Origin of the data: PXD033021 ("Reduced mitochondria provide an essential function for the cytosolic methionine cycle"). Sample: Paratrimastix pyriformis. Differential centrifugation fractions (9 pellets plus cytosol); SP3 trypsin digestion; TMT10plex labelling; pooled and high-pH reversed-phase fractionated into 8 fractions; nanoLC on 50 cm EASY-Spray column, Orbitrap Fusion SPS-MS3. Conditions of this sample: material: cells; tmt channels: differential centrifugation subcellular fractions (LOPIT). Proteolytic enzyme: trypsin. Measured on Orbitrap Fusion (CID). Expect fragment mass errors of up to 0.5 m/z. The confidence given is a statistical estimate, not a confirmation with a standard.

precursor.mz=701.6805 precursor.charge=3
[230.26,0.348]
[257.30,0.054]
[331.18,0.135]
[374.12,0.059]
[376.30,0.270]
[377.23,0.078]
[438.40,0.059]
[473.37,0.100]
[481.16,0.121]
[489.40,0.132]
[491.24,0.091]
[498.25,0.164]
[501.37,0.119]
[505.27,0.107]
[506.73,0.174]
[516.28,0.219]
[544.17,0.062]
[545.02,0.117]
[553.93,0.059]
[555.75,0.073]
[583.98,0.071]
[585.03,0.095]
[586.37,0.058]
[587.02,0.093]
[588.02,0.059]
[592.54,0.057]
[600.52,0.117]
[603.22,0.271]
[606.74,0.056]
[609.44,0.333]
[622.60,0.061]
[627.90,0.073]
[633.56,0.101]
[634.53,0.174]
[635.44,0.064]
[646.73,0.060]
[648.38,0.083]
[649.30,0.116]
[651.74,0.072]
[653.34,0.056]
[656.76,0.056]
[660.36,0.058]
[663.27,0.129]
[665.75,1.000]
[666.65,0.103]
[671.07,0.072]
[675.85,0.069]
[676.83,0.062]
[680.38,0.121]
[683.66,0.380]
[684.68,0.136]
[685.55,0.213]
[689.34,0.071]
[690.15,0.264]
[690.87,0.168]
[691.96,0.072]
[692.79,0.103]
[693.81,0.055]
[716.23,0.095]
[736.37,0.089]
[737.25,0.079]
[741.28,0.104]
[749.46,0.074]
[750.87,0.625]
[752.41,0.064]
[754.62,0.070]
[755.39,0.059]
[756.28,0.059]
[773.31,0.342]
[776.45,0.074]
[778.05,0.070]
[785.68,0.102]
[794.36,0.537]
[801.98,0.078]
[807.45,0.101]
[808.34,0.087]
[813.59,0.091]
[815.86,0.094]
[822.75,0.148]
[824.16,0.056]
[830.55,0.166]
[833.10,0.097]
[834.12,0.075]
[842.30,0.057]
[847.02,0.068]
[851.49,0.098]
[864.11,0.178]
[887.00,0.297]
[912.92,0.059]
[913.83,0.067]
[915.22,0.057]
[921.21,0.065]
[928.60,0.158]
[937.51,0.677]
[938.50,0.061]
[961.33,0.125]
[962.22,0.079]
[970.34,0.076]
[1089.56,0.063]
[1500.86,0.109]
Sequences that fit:
- [TMT6plex]-DEQDLMQQLGISGGATPN	strong
PTMs: a TMT 6/10/11-plex tag on the N-terminus; Chemical formula: C84[13C]4H144N23[15N]O33S; Error: +2.1 ppm; Intensity explained: 46%; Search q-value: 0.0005; Source protein: Auxin transport protein BIG (PAPYR_8637, A0ABQ8UET3); Location: 2020-2037
Labelled peaks:
| m/z | ion |
|---|---|
| 665.75 | b9^2 |
| 937.51 | b16^2 |
| 750.87 | b11^2 |
| 794.36 | b12^2 |
| 230.26 | y2 |
| 773.31 | y9 |
| 609.44 | b8^2 |
| 887.00 | b15^2 |
| 603.22 | y7 |
| 516.28 | y6 |
| 685.55 | b10-H2O^2 |
| 830.55 | b5 |
| 498.25 | y6-H2O |
| 928.60 | b16-H2O^2 |
| 331.18 | y3 |
| 961.33 | b6 |
| 1500.86 | b11 |
| 785.68 | b12-H2O^2 |
| 851.49 | b14^2 |
| 716.23 | y8 |
| 962.22 | b6+i |
| 1089.56 | b7 |
| 586.37 | y7-NH3 |